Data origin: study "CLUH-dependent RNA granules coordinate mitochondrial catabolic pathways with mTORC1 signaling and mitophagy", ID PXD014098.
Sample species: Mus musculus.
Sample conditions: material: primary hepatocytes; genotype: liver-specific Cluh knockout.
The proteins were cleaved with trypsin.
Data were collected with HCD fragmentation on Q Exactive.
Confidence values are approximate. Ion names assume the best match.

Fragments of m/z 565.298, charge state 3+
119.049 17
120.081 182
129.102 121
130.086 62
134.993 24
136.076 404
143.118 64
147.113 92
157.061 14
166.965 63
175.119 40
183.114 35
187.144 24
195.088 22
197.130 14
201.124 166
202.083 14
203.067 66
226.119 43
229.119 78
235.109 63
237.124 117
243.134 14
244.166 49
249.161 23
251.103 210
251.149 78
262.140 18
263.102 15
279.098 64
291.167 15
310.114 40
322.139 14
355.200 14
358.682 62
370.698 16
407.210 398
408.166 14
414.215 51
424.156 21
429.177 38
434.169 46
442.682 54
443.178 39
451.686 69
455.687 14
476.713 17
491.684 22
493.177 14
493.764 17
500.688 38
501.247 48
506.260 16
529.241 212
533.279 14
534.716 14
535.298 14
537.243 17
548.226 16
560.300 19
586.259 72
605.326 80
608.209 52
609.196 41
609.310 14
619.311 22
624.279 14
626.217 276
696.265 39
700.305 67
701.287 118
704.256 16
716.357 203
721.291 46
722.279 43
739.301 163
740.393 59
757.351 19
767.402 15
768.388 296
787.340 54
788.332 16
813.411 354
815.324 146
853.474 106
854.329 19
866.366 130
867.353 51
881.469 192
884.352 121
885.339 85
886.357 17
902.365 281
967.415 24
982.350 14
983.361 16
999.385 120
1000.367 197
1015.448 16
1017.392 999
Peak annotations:
120.081,imm F
129.102,y1-18
130.086,y1-17
136.076,imm Y
147.113,y1
237.124,y5-18^2
291.167,y3
358.682,y7^2
407.210,y8^2
506.260,b4
605.326,b5
619.311,y6
716.357,y7
740.393,a6
768.388,b6
813.411,y8
853.474,a7
881.469,b7
Match: MRFAVYLPPQAESGK [0.99]
Modifications: none
Formula: C77H120N20O21S
Monoisotopic mass: 1692.8658 Da
Intensity explained: 34%
Bonds covered: 8 of 14
Species: Mus musculus
Observed mass: 1692.872 Da